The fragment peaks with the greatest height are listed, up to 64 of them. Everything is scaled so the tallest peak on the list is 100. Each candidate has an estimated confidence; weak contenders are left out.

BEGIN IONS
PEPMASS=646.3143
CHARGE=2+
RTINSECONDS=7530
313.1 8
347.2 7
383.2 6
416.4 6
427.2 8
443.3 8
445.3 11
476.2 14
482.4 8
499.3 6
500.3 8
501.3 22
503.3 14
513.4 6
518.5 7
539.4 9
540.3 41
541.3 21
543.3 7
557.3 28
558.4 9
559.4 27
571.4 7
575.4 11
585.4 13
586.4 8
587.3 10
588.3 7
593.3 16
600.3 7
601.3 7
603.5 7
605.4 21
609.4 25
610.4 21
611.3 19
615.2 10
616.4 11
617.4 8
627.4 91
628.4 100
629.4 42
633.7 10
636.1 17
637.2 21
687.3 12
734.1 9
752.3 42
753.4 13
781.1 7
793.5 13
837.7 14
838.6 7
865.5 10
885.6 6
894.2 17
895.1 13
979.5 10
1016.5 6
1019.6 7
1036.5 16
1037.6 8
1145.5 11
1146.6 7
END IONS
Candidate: [Formyl]-NIGNLFEEAEK
Conf.: 0.90
Other contenders: nothing close
PTMs: formylation on the N-terminus
Calculated monoisotopic mass: 1290.6092 Da
Precursor mass error: +3.8 ppm
Matched intensity: 27%
Protein match: Laminin subunit beta-1 (LAMB1, P07942)
Protein positions: 1245-1255
Species: Homo sapiens
Order not shown by the fragments: none
Labelled peaks:
347.2	y(3)
476.2	y(4)
605.4	y(5)
752.3	y(6)
865.5	y(7)
979.5	y(8)
1036.5	y(9)
575.4	y(10)^2
313.1	b(3)
427.2	b(4)
540.3	b(5)
687.3	b(6)
1016.5	b(9)
1145.5	b(10)
1019.6	y(9)-NH3
637.2	parent-H2O^2
753.4	y(6)+i
1037.6	y(9)+i
1146.6	b(10)+i

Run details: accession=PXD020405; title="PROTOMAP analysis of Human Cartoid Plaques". The biological material was derived from Homo sapiens. The study compares the proteome of ruptured (ulcerated) regions of human carotid atherosclerotic plaques with stable plaque tissue from the same specimens, using the PROTOMAP approach. Sample conditions: material: carotid atherosclerotic plaque tissue; clinical group: carotid atherosclerosis; method: SDS-PAGE in-gel tryptic digest, label-free LC-MS/MS; fraction: gel band 1. enzyme=trypsin. Precursors were fragmented using CID. Low-resolution MS/MS; allow 0.5 m/z on fragment masses.